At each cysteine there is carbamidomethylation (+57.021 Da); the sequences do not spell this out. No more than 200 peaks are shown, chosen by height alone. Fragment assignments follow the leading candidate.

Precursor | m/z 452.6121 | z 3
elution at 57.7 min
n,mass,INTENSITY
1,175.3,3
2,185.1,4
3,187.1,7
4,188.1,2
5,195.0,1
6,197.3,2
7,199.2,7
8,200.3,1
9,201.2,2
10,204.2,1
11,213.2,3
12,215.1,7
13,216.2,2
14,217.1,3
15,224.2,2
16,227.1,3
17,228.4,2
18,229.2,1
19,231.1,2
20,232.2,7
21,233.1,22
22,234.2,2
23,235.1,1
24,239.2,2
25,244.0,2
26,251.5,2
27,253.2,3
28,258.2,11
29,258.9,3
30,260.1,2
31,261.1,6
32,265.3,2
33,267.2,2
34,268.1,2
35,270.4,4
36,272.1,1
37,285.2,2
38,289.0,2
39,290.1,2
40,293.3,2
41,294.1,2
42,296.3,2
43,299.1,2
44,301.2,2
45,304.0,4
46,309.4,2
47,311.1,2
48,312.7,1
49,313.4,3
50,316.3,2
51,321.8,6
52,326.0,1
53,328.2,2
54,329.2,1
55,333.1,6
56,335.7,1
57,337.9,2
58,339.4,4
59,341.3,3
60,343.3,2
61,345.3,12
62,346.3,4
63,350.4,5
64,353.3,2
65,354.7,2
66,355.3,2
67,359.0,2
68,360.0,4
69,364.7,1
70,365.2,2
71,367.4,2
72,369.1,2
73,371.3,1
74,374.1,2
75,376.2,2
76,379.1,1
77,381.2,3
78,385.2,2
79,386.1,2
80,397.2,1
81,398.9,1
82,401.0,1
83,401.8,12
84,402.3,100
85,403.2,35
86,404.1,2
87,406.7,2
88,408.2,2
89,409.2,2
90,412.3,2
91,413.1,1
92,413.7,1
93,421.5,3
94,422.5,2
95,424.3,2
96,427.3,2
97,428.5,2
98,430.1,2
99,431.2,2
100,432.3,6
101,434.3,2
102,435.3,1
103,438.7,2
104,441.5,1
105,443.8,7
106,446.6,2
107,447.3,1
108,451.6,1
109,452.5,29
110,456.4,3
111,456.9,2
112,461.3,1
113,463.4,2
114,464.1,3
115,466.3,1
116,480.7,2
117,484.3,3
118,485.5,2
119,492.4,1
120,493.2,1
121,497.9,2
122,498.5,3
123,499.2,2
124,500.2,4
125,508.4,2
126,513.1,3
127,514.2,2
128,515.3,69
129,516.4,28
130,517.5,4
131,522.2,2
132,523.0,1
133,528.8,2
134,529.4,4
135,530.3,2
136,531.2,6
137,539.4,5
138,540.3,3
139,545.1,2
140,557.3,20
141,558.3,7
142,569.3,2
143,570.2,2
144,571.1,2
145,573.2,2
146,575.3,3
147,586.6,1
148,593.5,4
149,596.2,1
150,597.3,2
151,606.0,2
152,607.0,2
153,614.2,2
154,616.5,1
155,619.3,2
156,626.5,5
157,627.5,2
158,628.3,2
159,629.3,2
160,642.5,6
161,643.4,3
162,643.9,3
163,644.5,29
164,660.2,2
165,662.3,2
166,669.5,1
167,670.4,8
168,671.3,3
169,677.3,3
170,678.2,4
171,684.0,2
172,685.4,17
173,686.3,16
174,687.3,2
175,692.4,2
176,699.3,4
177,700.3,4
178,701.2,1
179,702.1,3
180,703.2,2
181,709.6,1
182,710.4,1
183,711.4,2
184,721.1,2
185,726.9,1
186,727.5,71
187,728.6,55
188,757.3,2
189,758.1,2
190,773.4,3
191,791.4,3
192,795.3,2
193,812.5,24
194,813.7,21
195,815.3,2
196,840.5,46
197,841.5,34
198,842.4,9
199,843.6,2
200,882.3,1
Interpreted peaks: y2 at 232.2 | y3 at 345.3 | y4 at 402.3 | y5 at 515.3 | y5^2 at 258.2 | y7 at 685.4 | b5 at 557.3 | b6 at 670.4 | b7 at 727.5 | b8 at 840.5 | a8 at 812.5 | y4 13C at 403.2 | y5 13C at 516.4 | b5 13C at 558.3 | b6 13C at 671.3
Rank 1: IRGETLGIIGLGR selected as M+1 90%; RSLLLSGLRAGGR 5%
Theoretical neutral mass: 1353.8092 Da
Precursor neutral mass: 1354.814 Da (M+1 peak)
Residues the ladder does not order: I1-T5, G12-R13

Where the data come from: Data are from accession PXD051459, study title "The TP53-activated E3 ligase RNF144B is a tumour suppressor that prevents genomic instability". Sample source (organism): Mus musculus. The protease used was trypsin. Mass spectrometer: Orbitrap Eclipse. Fragmentation method: HCD. Fragment tolerance: 0.5 m/z.